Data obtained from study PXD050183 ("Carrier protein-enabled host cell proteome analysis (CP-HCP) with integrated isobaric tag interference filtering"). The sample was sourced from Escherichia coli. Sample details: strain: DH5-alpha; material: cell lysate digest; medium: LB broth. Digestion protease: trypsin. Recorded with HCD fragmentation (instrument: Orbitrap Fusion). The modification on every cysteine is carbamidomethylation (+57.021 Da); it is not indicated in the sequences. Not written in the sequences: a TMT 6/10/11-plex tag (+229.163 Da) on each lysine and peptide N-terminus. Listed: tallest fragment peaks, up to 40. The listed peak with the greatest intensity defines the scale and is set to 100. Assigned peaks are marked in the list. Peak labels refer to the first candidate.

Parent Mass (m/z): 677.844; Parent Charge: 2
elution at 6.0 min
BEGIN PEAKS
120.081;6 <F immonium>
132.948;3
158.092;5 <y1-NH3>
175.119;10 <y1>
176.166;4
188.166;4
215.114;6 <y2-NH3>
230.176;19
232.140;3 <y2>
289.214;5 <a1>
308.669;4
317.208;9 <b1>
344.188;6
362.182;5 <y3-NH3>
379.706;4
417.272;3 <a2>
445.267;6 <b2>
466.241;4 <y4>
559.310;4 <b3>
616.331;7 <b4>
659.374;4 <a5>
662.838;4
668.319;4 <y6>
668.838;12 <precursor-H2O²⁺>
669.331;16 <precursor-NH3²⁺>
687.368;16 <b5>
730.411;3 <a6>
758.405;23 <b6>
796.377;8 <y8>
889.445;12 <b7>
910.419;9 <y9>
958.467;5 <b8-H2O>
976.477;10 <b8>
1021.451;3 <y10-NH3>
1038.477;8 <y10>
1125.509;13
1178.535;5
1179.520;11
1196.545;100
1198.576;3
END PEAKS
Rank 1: SQNGAAMSFGR - 0.99
Modifications: only the fixed ones
Molecular formula: C53[13C]4H92N17[15N]O18S
Calculated monoisotopic mass: 1353.6662 Da
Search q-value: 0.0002
From protein: Formate acetyltransferase 1 (pflB, P09373)
Species: Escherichia coli
Precursor neutral mass: 1353.673 Da
Stretches of unproven order: none